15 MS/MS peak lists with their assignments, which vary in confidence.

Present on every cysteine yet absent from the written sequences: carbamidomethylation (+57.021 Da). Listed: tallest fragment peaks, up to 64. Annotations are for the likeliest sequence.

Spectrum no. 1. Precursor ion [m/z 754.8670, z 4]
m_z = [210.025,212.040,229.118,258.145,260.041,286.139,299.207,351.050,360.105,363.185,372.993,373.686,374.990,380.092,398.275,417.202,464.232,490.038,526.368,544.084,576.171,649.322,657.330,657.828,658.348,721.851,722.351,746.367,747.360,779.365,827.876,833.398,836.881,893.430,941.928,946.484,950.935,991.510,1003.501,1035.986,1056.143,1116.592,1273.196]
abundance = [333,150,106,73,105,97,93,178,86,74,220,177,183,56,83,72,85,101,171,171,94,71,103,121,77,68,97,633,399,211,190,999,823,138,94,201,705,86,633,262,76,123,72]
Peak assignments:
y3: 363.185
y4: 464.232
y7: 746.367
y7++: 373.686
y8: 833.398
y8++: 417.202
y9: 946.484
y10: 1003.501
y11: 1116.592
b3: 299.207
b4: 398.275
b5: 526.368
b12++: 657.330
b13++: 721.851
b14++: 779.365
b15++: 836.881
b17++: 950.935
b19++: 1035.986
y2-H2O: 258.145
b15-H2O++: 827.876
b17-H2O++: 941.928
int DL: 229.118
int DLG: 286.139
int DED: 360.105
b12++ isotope: 657.828
b13++ isotope: 722.351
ID: KGIVKPEESETDEDDLDLGISPNATSEK 99%
Chemical formula: C126H206N32O53; Calculated mass: 3015.4408 Da; Explained intensity: 72%; Order taken from the database: K1-I3, P6-D12, L16-D17, P22-A24, S26-K28

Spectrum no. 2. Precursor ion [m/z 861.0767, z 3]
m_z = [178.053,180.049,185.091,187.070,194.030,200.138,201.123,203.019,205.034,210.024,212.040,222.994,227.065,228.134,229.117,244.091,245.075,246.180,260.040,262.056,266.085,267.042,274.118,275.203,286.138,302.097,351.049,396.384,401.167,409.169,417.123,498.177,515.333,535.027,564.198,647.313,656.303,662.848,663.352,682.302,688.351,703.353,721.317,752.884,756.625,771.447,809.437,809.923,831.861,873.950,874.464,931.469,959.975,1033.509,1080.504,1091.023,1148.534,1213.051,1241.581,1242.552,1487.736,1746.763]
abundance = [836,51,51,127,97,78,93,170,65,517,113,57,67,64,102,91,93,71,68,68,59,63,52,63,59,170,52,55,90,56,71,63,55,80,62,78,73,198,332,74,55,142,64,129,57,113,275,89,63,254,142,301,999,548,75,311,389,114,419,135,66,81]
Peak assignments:
y11++: 703.353
y12++: 752.884
y13++: 809.437
y14++: 873.950
y15++: 931.469
y16++: 959.975
y17++: 1033.509
y18++: 1091.023
y19++: 1148.534
y20++: 1213.051
y21++: 1241.581
b3: 286.138
b4: 401.167
y12-NH3: 1487.736
b5-H2O: 498.177
b19-H2O++: 1080.504
int GE: 187.070
int VQ-CO: 200.138
int ED-H2O: 227.065
int VQ: 228.134
int ED: 245.075
int GED: 302.097
int GEDD: 417.123
ID: VGEDDFGDELVLMMNQERVQTR 99%
Chemical formula: C107H173N31O39S2; Calculated mass: 2580.1948 Da; Explained intensity: 52%; Order taken from the database: L12-R22

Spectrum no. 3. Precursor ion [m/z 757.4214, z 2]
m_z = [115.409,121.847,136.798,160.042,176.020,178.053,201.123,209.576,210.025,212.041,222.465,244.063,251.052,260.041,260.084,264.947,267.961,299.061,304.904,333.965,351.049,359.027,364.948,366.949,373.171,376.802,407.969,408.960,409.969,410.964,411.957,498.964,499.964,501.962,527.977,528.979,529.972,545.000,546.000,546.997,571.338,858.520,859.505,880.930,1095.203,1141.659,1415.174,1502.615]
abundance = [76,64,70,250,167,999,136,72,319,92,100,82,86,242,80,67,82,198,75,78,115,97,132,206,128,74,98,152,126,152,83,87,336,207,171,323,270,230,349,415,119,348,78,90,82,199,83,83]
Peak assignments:
y9: 858.520
y12: 1141.659
y12++: 571.338
b2: 201.123
b4: 373.171
ID: LSGDPSVGSGVAALRK 60%

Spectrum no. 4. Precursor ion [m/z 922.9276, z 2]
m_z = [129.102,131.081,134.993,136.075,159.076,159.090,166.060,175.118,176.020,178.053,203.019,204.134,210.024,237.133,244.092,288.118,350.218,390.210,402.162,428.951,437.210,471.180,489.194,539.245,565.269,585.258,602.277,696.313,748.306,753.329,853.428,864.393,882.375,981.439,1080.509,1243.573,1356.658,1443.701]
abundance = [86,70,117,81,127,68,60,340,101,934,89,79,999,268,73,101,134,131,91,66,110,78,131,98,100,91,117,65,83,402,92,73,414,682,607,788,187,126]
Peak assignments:
y1: 175.118
y3: 437.210
y4: 565.269
y5: 696.313
y6: 753.329
y7: 882.375
y8: 981.439
y9: 1080.509
y10: 1243.573
y11: 1356.658
y12: 1443.701
b2: 159.076
b3: 288.118
b4: 402.162
b5: 489.194
b6: 602.277
b8: 864.393
b5-H2O: 471.180
b6-NH3: 585.258
b7-NH3: 748.306
a2: 131.081
int EN: 244.092
Y immonium: 136.075
ID: SAENSLYVVEGMQFDR 99%
Chemical formula: C79H121N21O28S; Calculated mass: 1843.8411 Da; Explained intensity: 60%; Order taken from the database: S1-A2, F14-D15

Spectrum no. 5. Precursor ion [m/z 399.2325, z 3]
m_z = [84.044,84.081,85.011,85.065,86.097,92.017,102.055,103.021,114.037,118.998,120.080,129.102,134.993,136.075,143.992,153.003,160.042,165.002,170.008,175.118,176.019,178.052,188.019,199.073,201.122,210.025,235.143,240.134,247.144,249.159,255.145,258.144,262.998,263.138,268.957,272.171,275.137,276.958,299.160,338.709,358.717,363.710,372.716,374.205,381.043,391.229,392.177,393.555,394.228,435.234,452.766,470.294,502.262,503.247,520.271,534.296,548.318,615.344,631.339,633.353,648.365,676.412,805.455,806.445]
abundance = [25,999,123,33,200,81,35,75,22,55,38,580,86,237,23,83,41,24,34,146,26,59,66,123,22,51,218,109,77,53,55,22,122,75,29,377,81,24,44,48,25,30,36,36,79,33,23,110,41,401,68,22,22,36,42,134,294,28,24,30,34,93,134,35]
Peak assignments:
y1: 175.118
y2: 272.171
y3: 435.234
y4: 548.318
y5: 676.412
y5++: 338.709
y6: 805.455
y7++: 452.766
y8++: 534.296
b3: 391.229
b4: 520.271
b5: 648.365
y2-NH3: 255.145
y6-H2O++: 394.228
b2-NH3: 275.137
b3-NH3: 374.205
b4-H2O: 502.262
b4-NH3: 503.247
b5-NH3: 631.339
b6-NH3++: 372.716
parent-NH3+++: 393.555
int YV-CO: 235.143
int EK-H2O: 240.134
int EK: 258.144
int YV: 263.138
int YVE: 392.177
int VEKL: 470.294
E-H2O immonium: 84.044
K-NH3 immonium: 84.081
L/I immonium: 86.097
E immonium: 102.055
Y immonium: 136.075
ID: KYVEKLYPR 99%
Chemical formula: C57H90N14O14; Calculated mass: 1194.6761 Da; Explained intensity: 65%; Order taken from the database: none

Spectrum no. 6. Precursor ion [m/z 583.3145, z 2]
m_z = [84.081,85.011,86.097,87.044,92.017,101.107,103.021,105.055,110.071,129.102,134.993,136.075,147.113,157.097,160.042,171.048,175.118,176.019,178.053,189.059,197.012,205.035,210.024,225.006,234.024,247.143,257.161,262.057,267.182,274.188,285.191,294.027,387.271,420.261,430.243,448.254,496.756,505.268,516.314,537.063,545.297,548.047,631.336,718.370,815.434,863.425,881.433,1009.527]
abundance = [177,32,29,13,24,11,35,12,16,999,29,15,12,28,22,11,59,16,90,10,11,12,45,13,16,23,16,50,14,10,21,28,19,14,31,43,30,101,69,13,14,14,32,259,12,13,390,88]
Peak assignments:
y1: 175.118
y2: 274.188
y3: 387.271
y4: 516.314
y5: 631.336
y6: 718.370
y7: 881.433
y8: 1009.527
y8++: 505.268
b2: 157.097
b3: 285.191
b4: 448.254
y2-NH3: 257.161
y7-H2O: 863.425
y8-NH3++: 496.756
b3-H2O: 267.182
b4-H2O: 430.243
a2: 129.102
a4: 420.261
K-NH3 immonium: 84.081
L/I immonium: 86.097
K immonium: 101.107
Y immonium: 136.075
ID: GVKYSDEIVR 99%
Chemical formula: C51H84N14O17; Calculated mass: 1164.6139 Da; Explained intensity: 81%; Order taken from the database: G1-V2

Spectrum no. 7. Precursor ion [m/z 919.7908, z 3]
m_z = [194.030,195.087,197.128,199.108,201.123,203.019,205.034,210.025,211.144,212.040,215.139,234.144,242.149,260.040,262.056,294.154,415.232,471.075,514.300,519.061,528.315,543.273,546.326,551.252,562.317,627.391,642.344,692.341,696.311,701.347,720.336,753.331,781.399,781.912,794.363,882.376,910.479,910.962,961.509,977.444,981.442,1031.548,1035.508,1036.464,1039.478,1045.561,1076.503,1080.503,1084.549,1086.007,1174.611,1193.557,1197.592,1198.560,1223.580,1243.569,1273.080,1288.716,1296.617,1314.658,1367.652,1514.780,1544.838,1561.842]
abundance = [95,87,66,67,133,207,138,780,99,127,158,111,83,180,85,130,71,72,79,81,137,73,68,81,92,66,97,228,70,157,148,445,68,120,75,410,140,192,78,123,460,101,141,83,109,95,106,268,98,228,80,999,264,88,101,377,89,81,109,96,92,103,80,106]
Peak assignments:
y5: 696.311
y6: 753.331
y7: 882.376
y8: 981.442
y9: 1080.503
y10: 1243.569
b13: 1314.658
b14++: 701.347
b15: 1514.780
b14-H2O++: 692.341
ID: GVVTLEEGKSAENSLYVVEGMQFDR 90%
Chemical formula: C119H189N31O42S; Calculated mass: 2756.3327 Da; Explained intensity: 26%; Order taken from the database: G1-N13, M21-R25

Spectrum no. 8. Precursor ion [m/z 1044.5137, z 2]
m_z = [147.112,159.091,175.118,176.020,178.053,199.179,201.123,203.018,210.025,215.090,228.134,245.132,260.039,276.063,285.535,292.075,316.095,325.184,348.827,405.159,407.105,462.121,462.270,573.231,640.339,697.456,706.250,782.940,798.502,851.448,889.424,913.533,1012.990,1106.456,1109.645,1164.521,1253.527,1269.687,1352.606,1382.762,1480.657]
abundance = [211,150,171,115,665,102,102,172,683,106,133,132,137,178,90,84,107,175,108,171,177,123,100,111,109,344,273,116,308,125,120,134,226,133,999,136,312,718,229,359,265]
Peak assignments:
y1: 147.112
y6: 697.456
y7: 798.502
y8: 913.533
y10: 1109.645
y11: 1269.687
y12: 1382.762
b4: 462.121
b6: 706.250
int PVQ: 325.184
int CML: 405.159
int DCM: 407.105
ID: GEDCMLLCPVDTPVQILK 90%
Chemical formula: C89H150N22O29S3; Calculated mass: 2087.0101 Da; Explained intensity: 43%; Order taken from the database: G1-C4, M5-L6, P9-V10, P13-L17

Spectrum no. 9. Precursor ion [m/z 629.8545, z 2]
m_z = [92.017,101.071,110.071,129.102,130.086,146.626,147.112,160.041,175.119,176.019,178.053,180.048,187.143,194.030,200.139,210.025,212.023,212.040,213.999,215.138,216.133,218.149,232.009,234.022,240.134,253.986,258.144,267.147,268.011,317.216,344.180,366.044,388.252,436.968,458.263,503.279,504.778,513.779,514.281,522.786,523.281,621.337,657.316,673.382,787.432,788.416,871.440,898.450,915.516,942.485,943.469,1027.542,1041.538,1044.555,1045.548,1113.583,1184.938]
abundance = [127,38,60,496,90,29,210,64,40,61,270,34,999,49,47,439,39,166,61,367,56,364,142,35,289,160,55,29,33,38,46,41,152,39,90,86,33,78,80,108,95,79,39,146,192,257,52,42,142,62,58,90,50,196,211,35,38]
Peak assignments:
y1: 147.112
y2: 218.149
y3: 317.216
y4: 388.252
y5: 503.279
y7: 673.382
y8: 787.432
y9: 915.516
y9++: 458.263
y10: 1044.555
y10++: 522.786
b2: 215.138
b3: 344.180
b8: 871.440
b9: 942.485
b10: 1041.538
y1-H2O: 129.102
y1-NH3: 130.086
y2-H2O: 200.139
y10-NH3: 1027.542
y10-H2O++: 513.779
a2: 187.143
parent-NH3++: 621.337
int EK-H2O: 240.134
int EK: 258.144
y10-H2O++ isotope: 514.281
ID: TIEKNGLDAVAK 99%
Chemical formula: C54H95N15O19; Calculated mass: 1257.6929 Da; Explained intensity: 62%; Order taken from the database: T1-I2, G6-L7

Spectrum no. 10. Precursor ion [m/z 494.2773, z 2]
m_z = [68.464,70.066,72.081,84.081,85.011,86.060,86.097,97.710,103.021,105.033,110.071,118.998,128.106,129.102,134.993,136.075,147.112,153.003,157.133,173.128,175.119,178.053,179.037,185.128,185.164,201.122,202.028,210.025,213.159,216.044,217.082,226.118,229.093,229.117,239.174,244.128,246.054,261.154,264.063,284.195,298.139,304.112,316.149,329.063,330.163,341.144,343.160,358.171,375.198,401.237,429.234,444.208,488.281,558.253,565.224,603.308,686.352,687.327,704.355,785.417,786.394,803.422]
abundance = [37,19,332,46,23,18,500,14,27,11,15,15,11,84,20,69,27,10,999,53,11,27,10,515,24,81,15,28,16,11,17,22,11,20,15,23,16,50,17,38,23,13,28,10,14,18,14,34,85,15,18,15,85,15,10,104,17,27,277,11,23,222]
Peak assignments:
y1: 147.112
y2: 261.154
y3: 375.198
y4: 488.281
y5: 603.308
y6: 704.355
y7: 803.422
b2: 185.128
b3: 284.195
y1-H2O: 129.102
y2-NH3: 244.128
y3-NH3: 358.171
y6-NH3: 687.327
y7-H2O: 785.417
y7-NH3: 786.394
a2: 157.133
int VT-CO: 173.128
int IV-CO: 185.164
int VT: 201.122
int IV: 213.159
int TD: 217.082
int NN: 229.093
int DL: 229.117
int VTD-H2O: 298.139
int VTD: 316.149
int TDL: 330.163
int DLN: 343.160
int IVTD: 429.234
int TDLN: 444.208
V immonium: 72.081
K-NH3 immonium: 84.081
L/I immonium: 86.097
ID: AIVTDLNNK 99%
Chemical formula: C42H74N12O15; Calculated mass: 986.5397 Da; Explained intensity: 87%; Order taken from the database: A1-I2

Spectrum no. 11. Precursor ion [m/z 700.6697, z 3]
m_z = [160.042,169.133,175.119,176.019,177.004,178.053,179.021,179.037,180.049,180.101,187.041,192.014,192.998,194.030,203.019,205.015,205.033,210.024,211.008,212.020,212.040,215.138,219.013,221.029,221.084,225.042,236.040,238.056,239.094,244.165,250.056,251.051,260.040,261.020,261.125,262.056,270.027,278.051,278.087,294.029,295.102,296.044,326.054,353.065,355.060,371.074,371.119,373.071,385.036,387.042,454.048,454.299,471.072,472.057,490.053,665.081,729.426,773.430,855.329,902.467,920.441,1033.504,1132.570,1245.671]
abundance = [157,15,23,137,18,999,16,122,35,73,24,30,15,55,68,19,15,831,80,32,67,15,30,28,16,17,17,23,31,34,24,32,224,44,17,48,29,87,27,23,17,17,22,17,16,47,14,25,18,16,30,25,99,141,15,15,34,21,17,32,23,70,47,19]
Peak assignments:
y1: 175.119
y6: 773.430
y7: 902.467
y8: 1033.504
y9: 1132.570
y10: 1245.671
y15++: 920.441
b2: 261.125
b7: 855.329
ID: LM[+15.9949]EYGNMLVMEQENVKR 90%
Chemical formula: C88H146N24O29S3; Calculated mass: 2098.9850 Da; Explained intensity: 6%; Order taken from the database: L1-M2, E3-M7, Q12-K16

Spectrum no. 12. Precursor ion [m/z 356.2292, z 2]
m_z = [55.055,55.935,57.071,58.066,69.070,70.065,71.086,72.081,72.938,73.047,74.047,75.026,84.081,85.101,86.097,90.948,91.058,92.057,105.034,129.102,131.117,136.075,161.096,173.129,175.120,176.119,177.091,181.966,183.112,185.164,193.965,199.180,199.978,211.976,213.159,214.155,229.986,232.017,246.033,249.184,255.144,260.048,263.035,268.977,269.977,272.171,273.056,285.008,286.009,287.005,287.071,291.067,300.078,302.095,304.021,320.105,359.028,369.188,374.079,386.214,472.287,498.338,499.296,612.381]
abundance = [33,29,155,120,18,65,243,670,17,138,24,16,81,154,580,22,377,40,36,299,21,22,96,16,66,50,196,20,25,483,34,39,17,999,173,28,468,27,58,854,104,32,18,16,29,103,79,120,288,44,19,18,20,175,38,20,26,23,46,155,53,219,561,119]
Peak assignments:
y1: 175.120
y4: 386.214
y5: 499.296
y6: 612.381
b2: 213.159
y4-NH3: 369.188
a2: 185.164
P immonium: 70.065
V immonium: 72.081
L/I immonium: 86.097
ID: VLIPGGR 90%
Chemical formula: C32H58N10O8; Calculated mass: 710.4439 Da; Explained intensity: 32%; Order taken from the database: P4-G6

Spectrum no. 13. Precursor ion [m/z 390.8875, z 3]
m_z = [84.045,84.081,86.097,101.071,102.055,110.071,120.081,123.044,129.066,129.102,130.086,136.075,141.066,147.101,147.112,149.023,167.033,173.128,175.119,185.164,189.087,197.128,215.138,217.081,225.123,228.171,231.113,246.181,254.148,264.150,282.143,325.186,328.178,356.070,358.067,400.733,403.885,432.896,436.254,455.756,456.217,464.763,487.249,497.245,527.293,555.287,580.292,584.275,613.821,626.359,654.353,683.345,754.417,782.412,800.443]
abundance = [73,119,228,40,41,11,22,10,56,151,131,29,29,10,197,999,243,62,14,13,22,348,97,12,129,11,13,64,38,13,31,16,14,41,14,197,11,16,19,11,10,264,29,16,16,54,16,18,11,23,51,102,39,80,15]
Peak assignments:
y1: 147.112
y2: 246.181
y3++: 173.128
y7++: 400.733
y8++: 436.254
y9++: 464.763
y1-H2O: 129.102
y1-NH3: 130.086
y2-H2O: 228.171
y9-H2O++: 455.756
b2-H2O: 225.123
b3-H2O: 282.143
a1: 102.055
a2: 215.138
int PRDS: 456.217
int PRDSV: 555.287
int PRDSVV: 654.353
E-H2O immonium: 84.045
K-NH3 immonium: 84.081
L/I immonium: 86.097
ID: ELGAPRDSVVK 99%
Chemical formula: C50H87N15O17; Calculated mass: 1169.6404 Da; Explained intensity: 45%; Order taken from the database: E1-L2, P5-S8

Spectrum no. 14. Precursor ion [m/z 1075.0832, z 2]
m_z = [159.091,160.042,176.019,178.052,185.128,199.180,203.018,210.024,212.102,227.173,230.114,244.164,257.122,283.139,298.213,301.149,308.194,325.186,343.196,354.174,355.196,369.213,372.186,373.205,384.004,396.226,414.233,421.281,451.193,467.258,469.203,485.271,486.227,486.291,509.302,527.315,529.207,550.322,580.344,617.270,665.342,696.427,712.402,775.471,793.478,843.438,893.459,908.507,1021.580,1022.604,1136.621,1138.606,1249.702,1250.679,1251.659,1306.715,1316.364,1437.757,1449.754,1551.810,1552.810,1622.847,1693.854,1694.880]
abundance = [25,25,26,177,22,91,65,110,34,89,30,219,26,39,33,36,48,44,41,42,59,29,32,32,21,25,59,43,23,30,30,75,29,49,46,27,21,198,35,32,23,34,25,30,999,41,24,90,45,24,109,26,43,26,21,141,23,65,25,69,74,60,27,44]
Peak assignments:
y2: 244.164
y3: 373.205
y4: 486.291
y6: 696.427
y7: 793.478
y8: 908.507
y9: 1021.580
y10: 1136.621
y11: 1249.702
y12: 1306.715
y13: 1437.757
y14: 1551.810
y15: 1622.847
y16: 1693.854
b2: 227.173
b3: 298.213
b6: 527.315
b8: 712.402
b9: 843.438
y3-H2O: 355.196
y7-H2O: 775.471
b6-H2O: 509.302
b7-H2O: 580.344
a2: 199.180
int IA: 185.128
int AGT-H2O: 212.102
int AGT: 230.114
int AAN: 257.122
int AGTA: 301.149
int PPI: 308.194
int IAGT: 343.196
int PPIL: 421.281
int PPILE: 550.322
y14 isotope: 1552.810
ID: IIAGTAANMGIDIDPPILEPK 99%
Chemical formula: C96H161N23O30S; Calculated mass: 2148.1500 Da; Explained intensity: 72%; Order taken from the database: G4-T5, P16-I17, P20-K21

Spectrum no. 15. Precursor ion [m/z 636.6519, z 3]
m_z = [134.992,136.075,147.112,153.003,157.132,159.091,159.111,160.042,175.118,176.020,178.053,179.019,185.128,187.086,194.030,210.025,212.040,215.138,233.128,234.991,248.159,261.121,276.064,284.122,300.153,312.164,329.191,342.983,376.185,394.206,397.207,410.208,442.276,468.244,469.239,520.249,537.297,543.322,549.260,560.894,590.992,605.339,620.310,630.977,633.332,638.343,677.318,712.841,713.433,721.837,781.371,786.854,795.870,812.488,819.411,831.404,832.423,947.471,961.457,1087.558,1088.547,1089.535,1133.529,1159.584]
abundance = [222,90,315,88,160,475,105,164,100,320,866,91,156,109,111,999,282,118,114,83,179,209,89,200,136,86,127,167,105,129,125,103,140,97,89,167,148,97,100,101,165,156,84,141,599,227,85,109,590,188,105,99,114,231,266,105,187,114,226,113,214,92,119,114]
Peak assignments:
y1: 147.112
y2: 248.159
y5: 537.297
y6: 638.343
y8: 832.423
y9: 961.457
y10: 1089.535
b4: 520.249
b5: 633.332
b6: 819.411
b6++: 410.208
b7: 947.471
b9: 1133.529
b12++: 721.837
b11-H2O++: 677.318
b12-H2O++: 712.841
b13-NH3++: 786.854
a5: 605.339
parent-NH3+++: 630.977
W immonium: 159.091
ID: SREFLWQEGHTAFATK 99%
Chemical formula: C87H126N24O25; Calculated mass: 1906.9326 Da; Explained intensity: 33%; Order taken from the database: S1-F4, F13-A14

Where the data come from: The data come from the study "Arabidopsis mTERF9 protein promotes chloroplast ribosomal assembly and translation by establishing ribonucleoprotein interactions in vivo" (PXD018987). Taxon: Arabidopsis thaliana. Digestion was done with trypsin. Recorded on Q Exactive.